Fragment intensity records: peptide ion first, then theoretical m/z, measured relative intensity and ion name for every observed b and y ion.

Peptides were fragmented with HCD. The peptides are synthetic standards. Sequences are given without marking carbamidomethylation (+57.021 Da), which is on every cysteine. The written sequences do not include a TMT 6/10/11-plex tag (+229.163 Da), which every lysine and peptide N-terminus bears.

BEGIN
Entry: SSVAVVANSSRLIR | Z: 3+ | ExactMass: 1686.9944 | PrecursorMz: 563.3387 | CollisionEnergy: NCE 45
mass/charge	RA	Ion
175.119	639	y1
288.203	60	y2
317.202	120	b1
322.714	20	y5²⁺
366.230	20	y6²⁺
401.287	90	y3
404.234	270	b2
423.251	10	y7²⁺
458.770	20	y8²⁺
503.303	529	b3
508.304	20	y9²⁺
557.838	20	y10²⁺
574.340	999	b4
593.357	40	y11²⁺
644.365	60	b11²⁺
673.408	360	b5
686.407	30	y13²⁺
731.452	20	y6
757.449	20	b13²⁺
772.477	50	b6
843.514	20	b7
845.495	10	y7
916.532	30	y8
957.557	10	b8
1015.601	30	y9
1185.706	10	y11
END

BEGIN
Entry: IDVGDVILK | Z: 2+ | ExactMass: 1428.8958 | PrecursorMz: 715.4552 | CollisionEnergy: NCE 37
mass/charge	RA	Ion
343.254	330	b1
376.276	569	y1
458.281	999	b2
489.360	440	y2
557.350	200	b3
602.444	240	y3
614.371	90	b4
701.512	440	y4
729.398	849	b5
816.539	70	y5
828.466	410	b6
873.561	300	y6
941.551	360	b7
972.629	300	y7
1054.635	190	b8
1087.656	290	y8
END

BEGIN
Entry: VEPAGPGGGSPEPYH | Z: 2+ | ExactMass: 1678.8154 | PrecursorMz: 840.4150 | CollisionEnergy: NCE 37
mass/charge	RA	Ion
156.077	999	y1
319.140	170	y2
329.239	190	b1
416.193	450	y3
458.281	410	b2
555.334	50	b3
563.252	30	y12²⁺
626.371	160	b4
642.288	80	y5
683.393	200	b5
729.320	10	y6
837.467	40	b7
843.363	10	y8
894.488	50	b8
951.510	70	b9
997.437	20	y10
1038.542	140	b10
1054.459	20	y11
1222.549	30	y13
1264.637	100	b12
END

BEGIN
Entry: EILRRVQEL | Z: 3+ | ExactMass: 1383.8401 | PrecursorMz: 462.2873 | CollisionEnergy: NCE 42
mass/charge	RA	Ion
132.102	463	y1
359.213	999	b1
371.245	246	b4²⁺
400.741	43	y6²⁺
449.295	101	b5²⁺
457.283	232	y7²⁺
472.297	811	b2
498.829	724	b6²⁺
513.825	188	y8²⁺
562.859	29	b7²⁺
585.381	203	b3
644.373	87	y5
741.482	58	b4
END

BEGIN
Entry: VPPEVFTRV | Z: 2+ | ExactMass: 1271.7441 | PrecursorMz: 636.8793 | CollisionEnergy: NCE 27
mass/charge	RA	Ion
329.239	999	b1
424.237	10	y7²⁺
426.291	10	b2
472.764	230	y8²⁺
522.303	10	y4
578.340	80	b8²⁺
621.372	80	y5
652.387	80	b4
751.455	40	b5
847.467	20	y7
898.524	10	b6
944.520	549	y8
END

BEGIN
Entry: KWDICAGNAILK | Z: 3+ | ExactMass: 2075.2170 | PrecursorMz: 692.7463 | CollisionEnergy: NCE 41
mass/charge	RA	Ion
294.218	50	b1²⁺
376.276	440	y1
387.257	40	b2²⁺
444.771	999	b3²⁺
489.360	410	y2
501.313	100	b4²⁺
581.328	200	b5²⁺
587.428	80	b1
602.444	150	y3
616.847	90	b6²⁺
645.357	160	b7²⁺
673.481	100	y4
702.379	330	b8²⁺
737.897	100	b9²⁺
773.507	20	b2
787.524	30	y5
844.545	80	y6
888.534	180	b3
915.582	40	y7
1001.618	30	b4
1075.613	50	y8
1161.649	20	b5
1188.697	30	y9
1289.708	20	b7
1403.751	40	b8
1474.788	20	b9
END

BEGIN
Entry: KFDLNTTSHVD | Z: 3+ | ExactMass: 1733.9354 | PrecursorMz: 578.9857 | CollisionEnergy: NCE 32
mass/charge	RA	Ion
233.113	130	y2
294.218	20	b1²⁺
367.752	10	b2²⁺
370.172	110	y3
425.265	400	b3²⁺
457.204	30	y4
481.807	60	b4²⁺
538.829	200	b5²⁺
589.353	240	b6²⁺
639.877	410	b7²⁺
683.393	999	b8²⁺
751.922	80	b9²⁺
849.523	10	b3
886.427	10	y8
1365.778	10	b8
END

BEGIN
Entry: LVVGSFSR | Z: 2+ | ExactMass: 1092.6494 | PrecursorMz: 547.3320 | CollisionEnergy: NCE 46
mass/charge	RA	Ion
175.119	579	y1
262.151	100	y2
343.254	999	b1
409.219	40	y3
442.323	739	b2
496.251	20	y4
541.391	210	b3
553.273	40	y5
END

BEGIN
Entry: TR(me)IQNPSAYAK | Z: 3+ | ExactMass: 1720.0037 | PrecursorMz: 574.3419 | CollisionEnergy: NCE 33
mass/charge	RA	Ion
251.171	80	b2²⁺
305.692	90	y3²⁺
331.218	90	b1
371.742	130	b4²⁺
376.276	539	y1
428.764	699	b5²⁺
433.253	360	y6²⁺
447.313	939	y2
477.290	250	b6²⁺
490.274	40	y7²⁺
520.806	949	b7²⁺
556.325	979	b8²⁺
610.376	999	y3
637.856	360	b9²⁺
673.375	160	b10²⁺
681.413	669	y4
695.904	40	y10²⁺
742.477	60	b4
768.445	290	y5
856.520	180	b5
865.498	380	y6
1040.605	50	b7
1111.642	80	b8
END